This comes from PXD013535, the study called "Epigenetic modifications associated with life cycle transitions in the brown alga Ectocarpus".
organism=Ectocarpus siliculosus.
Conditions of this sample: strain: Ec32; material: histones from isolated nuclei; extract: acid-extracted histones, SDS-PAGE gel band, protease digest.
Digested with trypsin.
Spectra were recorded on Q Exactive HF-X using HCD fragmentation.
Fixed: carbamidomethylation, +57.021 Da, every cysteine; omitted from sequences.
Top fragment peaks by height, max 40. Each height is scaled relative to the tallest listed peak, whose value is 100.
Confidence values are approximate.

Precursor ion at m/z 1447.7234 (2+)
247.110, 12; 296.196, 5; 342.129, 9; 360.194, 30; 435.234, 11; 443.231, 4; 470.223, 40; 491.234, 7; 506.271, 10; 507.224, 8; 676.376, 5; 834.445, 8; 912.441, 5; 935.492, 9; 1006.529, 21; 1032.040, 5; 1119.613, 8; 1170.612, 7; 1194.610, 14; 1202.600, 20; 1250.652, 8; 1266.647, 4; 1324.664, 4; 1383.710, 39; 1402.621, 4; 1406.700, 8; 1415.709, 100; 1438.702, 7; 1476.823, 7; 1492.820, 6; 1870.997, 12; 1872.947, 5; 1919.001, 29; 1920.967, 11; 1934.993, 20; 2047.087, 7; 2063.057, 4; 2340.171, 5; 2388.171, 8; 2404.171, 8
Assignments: b2 at 247.11 | b3-CH4SO at 296.20 | internal-PED at 342.13 | b3 at 360.19 | y3 at 435.23 | internal-PEDK at 470.22 | b4 at 491.23 | y4 at 506.27 | y6 at 676.38 | y8 at 834.45 | y9 at 935.49 | y10 at 1006.53 | y19++ at 1032.04 | y11 at 1119.61 | y22-CH4SO++ at 1170.61 | y22++ at 1202.60 | y12 at 1266.65 | y24++ at 1324.66 | b12 at 1402.62 | p-CH4SO++ at 1415.71 | p-H2O++ at 1438.70 | y14 at 1492.82 | y18-CH4SO at 1871.00 | y18 at 1934.99
Putative peptide: VM[Oxidation]LMPEDKPETDLIM[Oxidation]IATGTGIAPYR
Conf.: 99%
PTMs: oxidation on M2 and oxidation on M15 | Elemental formula: C126H208N30O41S3 | Theoretical neutral mass: 2893.4275 Da | Mass error: +1.6 ppm | Intensity explained: 68% | Cleavages seen: 14 of 25 | Taxon: Ectocarpus siliculosus | Precursor neutral mass: 2893.432 Da | Order taken from the database: V1-M2, P5-D7, P9-D12, G19-T20, G21-I22, P24-R26